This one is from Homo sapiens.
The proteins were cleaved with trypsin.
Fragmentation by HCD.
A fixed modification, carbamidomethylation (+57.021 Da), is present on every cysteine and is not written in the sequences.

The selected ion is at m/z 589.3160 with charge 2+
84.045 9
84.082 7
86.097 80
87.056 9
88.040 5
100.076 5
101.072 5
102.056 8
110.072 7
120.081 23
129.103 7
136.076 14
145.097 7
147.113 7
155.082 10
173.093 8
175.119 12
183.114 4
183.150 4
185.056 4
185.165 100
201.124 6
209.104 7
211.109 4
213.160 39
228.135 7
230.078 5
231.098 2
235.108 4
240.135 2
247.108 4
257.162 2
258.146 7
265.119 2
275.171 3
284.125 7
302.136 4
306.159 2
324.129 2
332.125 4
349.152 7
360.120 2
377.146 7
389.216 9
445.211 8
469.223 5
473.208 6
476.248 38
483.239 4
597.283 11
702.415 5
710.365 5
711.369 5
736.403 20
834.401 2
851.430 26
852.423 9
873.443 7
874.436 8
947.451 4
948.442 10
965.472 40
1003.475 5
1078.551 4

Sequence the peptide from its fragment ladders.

Charge 2+ and m/z 589.3160 put the neutral mass of the precursor at 1176.617 Da.

y series (read from the C-terminus; start 19.018, water plus a proton):
y1 147.113: +128.095 = K
y2 275.171: +128.058 = Q
y3 389.216: +114.045 = N
y4 476.248: +87.032 = S
y6 736.403: +260.155 = a gap consistent with F + L/I
y7 851.430: +115.027 = a mass that would fit D
y8 965.472: +114.042 = N
y9 1078.551: +113.079 = L/I
MH+ exceeds the last y ion by 99.07, corresponding to V

Result: VLN[115.027][260.155]SNQK, incomplete where a mass is shown. Any L could be I.

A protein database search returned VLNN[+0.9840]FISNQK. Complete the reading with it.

N[+0.9840] accounts for the 115.027 gap (calc. 115.027).
FI accounts for the 260.155 gap (calc. 260.152).
Its calculated mass is 1176.614 Da, and the precursor gives 1176.617.

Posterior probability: 0.99
Ion assignments:
immonium Q-NH3	84.045
immonium K-NH3	84.082
immonium L/I	86.097
immonium N	87.056
immonium Q	101.072
immonium F	120.081
y1-H2O+	129.103
y1+	147.113
internal IS-H2O	183.114
a2+	185.165
internal IS	201.124
b2+	213.160
internal LN	228.135
internal NN[+0.9840]	230.078
y2-H2O+	257.162
y2-NH3+	258.146
y2+	275.171
internal NN[+0.9840]F	377.146
y3+	389.216
y4+	476.248
y8++	483.239
y6+	736.403
y7-NH3+	834.401
y7+	851.430
y8-NH3+	948.442
y8+	965.472
y9+	1078.551